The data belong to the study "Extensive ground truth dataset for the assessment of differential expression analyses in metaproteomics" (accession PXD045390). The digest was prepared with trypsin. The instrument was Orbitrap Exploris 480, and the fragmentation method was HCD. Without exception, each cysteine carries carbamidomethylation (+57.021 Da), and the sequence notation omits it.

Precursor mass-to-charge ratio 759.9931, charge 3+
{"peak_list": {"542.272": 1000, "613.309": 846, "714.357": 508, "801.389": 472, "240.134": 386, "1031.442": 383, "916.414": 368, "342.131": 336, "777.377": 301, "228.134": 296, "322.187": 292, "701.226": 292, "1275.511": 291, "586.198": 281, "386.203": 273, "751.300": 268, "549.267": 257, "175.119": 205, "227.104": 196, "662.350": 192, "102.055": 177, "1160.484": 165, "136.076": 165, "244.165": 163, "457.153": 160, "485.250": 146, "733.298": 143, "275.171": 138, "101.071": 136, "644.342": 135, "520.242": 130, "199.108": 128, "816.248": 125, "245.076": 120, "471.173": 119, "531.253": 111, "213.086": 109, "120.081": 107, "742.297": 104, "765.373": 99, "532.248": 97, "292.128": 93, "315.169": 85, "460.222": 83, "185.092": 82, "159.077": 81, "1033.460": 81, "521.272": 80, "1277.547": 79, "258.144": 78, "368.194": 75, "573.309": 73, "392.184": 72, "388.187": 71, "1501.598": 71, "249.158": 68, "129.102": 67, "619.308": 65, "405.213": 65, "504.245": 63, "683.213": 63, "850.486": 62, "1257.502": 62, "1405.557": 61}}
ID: ASVQYLDPEDEDDSTAGYFR, probability 99%
Chemical formula: C98H140N24O39 | Calculated mass: 2276.9710 Da | Explained intensity: 87% | Bond coverage: 17 of 19 | Measured neutral mass: 2276.957 Da
Labelled peaks: 101.07 = Q immonium, 102.06 = E immonium, 120.08 = F immonium, 136.08 = Y immonium, 159.08 = b2+, 175.12 = y1+, 185.09 = internal DP-CO, 199.11 = internal PE-CO, 213.09 = internal DP, 227.10 = internal PE, 228.13 = internal VQ, 240.13 = b3-H2O+, 245.08 = internal ED, 258.14 = b3+, 292.13 = internal QY, 315.17 = internal SVQ, 322.19 = y2+, 342.13 = internal DPE, 368.19 = b4-H2O+, 386.20 = b4+, 392.18 = internal YLD, 405.21 = internal QYL, 457.15 = internal DPED, 471.17 = internal PEDE, 485.25 = y3+, 520.24 = internal QYLD, 521.27 = a5+, 531.25 = b5-H2O+, 542.27 = y4+, 549.27 = b5+, 586.20 = internal PEDED, 613.31 = y5+, 644.34 = b6-H2O+, 662.35 = b6+, 701.23 = internal PEDEDD, 714.36 = y6+, 742.30 = y13-H2O++, 751.30 = y13++, 777.38 = b7+, 801.39 = y7+, 916.41 = y8+, 1031.44 = y9+, 1160.48 = y10+, 1257.50 = y11-H2O+, 1275.51 = y11+, 1501.60 = y13+